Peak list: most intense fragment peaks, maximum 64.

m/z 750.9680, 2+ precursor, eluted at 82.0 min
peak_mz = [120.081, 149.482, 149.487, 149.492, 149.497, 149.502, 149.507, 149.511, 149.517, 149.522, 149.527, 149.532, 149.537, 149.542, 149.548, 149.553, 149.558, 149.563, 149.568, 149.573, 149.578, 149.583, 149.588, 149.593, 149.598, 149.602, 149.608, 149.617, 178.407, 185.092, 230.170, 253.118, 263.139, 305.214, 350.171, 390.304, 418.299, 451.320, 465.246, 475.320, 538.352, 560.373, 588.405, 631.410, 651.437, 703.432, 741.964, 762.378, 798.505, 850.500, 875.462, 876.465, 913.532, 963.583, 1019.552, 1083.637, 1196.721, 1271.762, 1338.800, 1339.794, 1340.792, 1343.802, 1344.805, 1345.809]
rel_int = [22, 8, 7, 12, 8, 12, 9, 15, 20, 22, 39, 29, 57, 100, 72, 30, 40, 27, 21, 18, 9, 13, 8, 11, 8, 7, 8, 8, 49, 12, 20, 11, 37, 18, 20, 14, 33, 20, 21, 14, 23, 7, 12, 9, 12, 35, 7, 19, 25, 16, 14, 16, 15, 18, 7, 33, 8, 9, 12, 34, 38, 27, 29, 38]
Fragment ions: b4 (703.432), b1 (418.299), y7 (1083.637), y4 (798.505), y2 (538.352), imm. F (120.081), y1 (451.320), whole tag (305.214), b6 (963.583), b5 (850.500), y5 (913.532), a1 (390.304), b2 (475.320), b3 (588.405), y3 (651.437), precursor-18(2+) (741.964)
Peptide call: [TMTpro]-IGIDFLSK[TMTpro] (99%)
Molecular formula: C58[13C]14H119N11[15N]4O18 | Theoretical neutral mass: 1499.9209 Da | Precursor mass error: +0.4 ppm | Explained intensity: 23% | Backbone bonds with an ion: 7 of 7 | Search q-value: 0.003 | Measured neutral mass: 1499.921 Da | Termini: one end was not made by the enzyme

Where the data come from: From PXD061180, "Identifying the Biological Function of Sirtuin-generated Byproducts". Source species: Homo sapiens. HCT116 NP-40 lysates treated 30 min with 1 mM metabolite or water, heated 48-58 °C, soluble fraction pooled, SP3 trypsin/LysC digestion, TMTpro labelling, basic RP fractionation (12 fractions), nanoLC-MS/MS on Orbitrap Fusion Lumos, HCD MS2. Protein cleavage by trypsin. Fragmentation: HCD; instrument: Orbitrap Fusion Lumos.